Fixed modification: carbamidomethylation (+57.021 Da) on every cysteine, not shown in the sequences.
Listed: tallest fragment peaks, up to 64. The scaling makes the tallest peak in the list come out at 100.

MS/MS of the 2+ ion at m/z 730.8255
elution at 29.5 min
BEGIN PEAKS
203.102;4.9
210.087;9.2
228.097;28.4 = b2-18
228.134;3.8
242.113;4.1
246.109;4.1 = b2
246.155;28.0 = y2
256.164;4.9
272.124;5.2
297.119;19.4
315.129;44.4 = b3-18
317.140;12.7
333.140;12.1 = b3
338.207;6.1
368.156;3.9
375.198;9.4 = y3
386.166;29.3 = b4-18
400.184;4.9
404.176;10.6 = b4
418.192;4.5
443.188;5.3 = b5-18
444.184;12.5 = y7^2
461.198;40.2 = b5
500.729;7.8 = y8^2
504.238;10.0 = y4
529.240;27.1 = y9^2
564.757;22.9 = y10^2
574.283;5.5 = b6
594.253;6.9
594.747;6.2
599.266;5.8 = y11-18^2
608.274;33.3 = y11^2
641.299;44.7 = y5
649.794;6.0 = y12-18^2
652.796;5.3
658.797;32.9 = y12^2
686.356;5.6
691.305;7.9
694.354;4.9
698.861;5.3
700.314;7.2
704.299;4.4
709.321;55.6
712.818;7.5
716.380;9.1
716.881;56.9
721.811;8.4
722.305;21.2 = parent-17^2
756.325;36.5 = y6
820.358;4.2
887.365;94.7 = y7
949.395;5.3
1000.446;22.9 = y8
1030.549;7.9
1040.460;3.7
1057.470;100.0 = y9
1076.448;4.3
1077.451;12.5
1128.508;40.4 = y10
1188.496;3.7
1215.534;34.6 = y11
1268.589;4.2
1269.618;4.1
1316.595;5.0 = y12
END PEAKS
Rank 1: [+43.0058]-TTSAGIMDHEEAR
Estimated probability: 99%
Elemental formula: C57H93N19O24S
Share of listed intensity explained: 70%
Protein match: Small ribosomal subunit protein uS8 (RPS15A, P62244)
Taxon: Homo sapiens
Order not shown by the fragments: A12-R13

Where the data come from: Sample organism: Homo sapiens. Sample conditions: strain: BT-474; material: cultured breast cancer cells; extract: full proteome, hydrophilic strong anion exchange fractionation; fraction: 13. Fragment ions were generated by HCD.